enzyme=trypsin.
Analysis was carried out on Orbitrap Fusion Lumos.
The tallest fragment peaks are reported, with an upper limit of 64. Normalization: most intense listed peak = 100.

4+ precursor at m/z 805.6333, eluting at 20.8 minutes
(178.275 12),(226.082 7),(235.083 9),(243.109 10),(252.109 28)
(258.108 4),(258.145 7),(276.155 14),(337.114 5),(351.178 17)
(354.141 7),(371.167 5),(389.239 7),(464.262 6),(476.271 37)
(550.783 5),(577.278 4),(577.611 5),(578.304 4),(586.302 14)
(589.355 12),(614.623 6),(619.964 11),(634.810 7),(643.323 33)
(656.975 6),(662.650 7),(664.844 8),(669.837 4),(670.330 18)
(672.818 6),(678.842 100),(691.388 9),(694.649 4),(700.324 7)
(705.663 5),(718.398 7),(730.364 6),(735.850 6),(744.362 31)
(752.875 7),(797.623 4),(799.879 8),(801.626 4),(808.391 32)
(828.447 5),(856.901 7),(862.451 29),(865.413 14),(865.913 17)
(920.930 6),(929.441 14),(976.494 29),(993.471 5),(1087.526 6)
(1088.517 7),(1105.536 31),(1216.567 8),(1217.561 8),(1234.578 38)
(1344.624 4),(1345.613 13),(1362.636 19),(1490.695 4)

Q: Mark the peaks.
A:
235.08,b2-NH3
243.11,int QN
252.11,b2
258.11,int QE
258.15,y2-H2O
276.16,y2
351.18,b3
371.17,int QNQ
389.24,y3
464.26,b4
476.27,y4
550.78,b10++
577.28,b16+++
577.61,b16+++ 13C
578.30,b5
586.30,b11++
589.36,y5
619.96,b17+++
634.81,b12-NH3++
643.32,b12++
662.65,b18+++
669.84,b13-H2O++
670.33,b13-NH3++
672.82,y12-H2O++
678.84,b13++
691.39,b6
705.66,b19+++
718.40,y6
735.85,b14-NH3++
744.36,b14++
799.88,b15-NH3++
808.39,b15++
828.45,b7
856.90,b16-NH3++
862.45,y8
865.41,b16++
865.91,b16++ 13C
920.93,b17-NH3++
929.44,b17++
976.49,y9
993.47,b18++
1087.53,y10-H2O
1088.52,y10-NH3
1105.54,y10
1216.57,y11-H2O
1217.56,y11-NH3
1234.58,y11
1344.62,y12-H2O
1345.61,y12-NH3
1362.64,y12
1490.70,y13

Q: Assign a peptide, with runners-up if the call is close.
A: NHVINIHTGNANAMQNQQEENGSEISIEK
Estimated confidence: confident

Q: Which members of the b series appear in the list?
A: b2, b3, b4, b5, b6, b7, b10, b11, b12, b13, b14, b15, b16, b17, b18 and b19.

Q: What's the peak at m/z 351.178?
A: m/z 351.178 is assigned as b3, that is, the first 3 residues (NHV), charge 1+.

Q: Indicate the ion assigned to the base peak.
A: Identity of m/z 678.842: b13++ - the first 13 residues (NHVINIHTGNANA), charge 2+.